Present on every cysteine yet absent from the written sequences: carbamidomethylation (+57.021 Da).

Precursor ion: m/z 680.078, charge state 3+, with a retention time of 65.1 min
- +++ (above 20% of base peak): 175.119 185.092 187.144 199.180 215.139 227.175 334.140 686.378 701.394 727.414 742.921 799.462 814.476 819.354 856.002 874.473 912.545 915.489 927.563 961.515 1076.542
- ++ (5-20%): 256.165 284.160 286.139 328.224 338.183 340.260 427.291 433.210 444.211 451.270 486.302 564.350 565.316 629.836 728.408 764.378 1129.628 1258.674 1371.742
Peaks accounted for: y1 at 175.119, y4 at 486.302, y8 at 915.489, y10 at 1129.628, y10(2+) at 565.316, y11 at 1258.674, y11(2+) at 629.836, y12 at 1371.742, y12(2+) at 686.378, y13(2+) at 742.921, y14(2+) at 799.462, y15(2+) at 856.002, y16(2+) at 912.545, b2 at 215.139, b3 at 328.224, a2 at 187.144, int. IL-CO at 199.180, int. IL at 227.175, int. LGD at 286.139, int. ILL at 340.260
Best candidate: TILLLLLETLGDKEPTIR - 99%
Modified residues: none; Molecular formula: C93H164N22O28; Intensity explained: 54%; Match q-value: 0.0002; Species: Homo sapiens; Observed mass: 2037.212 Da

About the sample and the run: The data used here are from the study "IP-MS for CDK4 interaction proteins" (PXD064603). The sample analysed here came from Homo sapiens. Sample conditions: strain: HEK-293T; material: cells; genotype: Flag empty vector; treatment: anti-Flag immunoprecipitation; time: 48 h after transfection; extract: Flag M2-agarose pull-down, SDS-PAGE. enzyme=trypsin. MS instrument: Orbitrap Fusion Lumos | fragmentation: HCD.